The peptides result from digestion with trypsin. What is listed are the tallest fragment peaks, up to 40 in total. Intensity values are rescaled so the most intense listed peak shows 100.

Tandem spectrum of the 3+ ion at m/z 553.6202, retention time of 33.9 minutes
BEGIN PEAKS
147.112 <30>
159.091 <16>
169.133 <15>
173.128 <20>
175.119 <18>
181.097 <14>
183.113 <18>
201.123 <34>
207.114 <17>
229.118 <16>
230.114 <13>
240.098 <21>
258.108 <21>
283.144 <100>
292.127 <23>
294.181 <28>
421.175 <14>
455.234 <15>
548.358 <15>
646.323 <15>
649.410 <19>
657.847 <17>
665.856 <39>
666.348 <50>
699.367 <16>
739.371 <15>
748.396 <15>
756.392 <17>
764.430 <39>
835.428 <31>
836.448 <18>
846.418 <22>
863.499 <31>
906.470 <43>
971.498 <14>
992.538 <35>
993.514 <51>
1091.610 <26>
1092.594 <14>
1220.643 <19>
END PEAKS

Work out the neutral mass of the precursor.
The expression (m/z − 1.00728) × 3 evaluates to 1657.839 Da.

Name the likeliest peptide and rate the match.
FYQEVEVDKQVFK 99%

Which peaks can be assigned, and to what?
283.144 (a2); 666.348 (y11-17^2); 764.430 (y6); 665.856 (y11-18^2); 992.538 (y8); 201.123 (int(EV-28)); 863.499 (y7); 147.112 (y1); 294.181 (y2); 1091.610 (y9); 292.127 (int(YQ)); 258.108 (int(QE)); 240.098 (int(QE-18)); 1220.643 (y10); 649.410 (y5); 756.392 (y12^2); 229.118 (int(EV)); 230.114 (int(QE-28))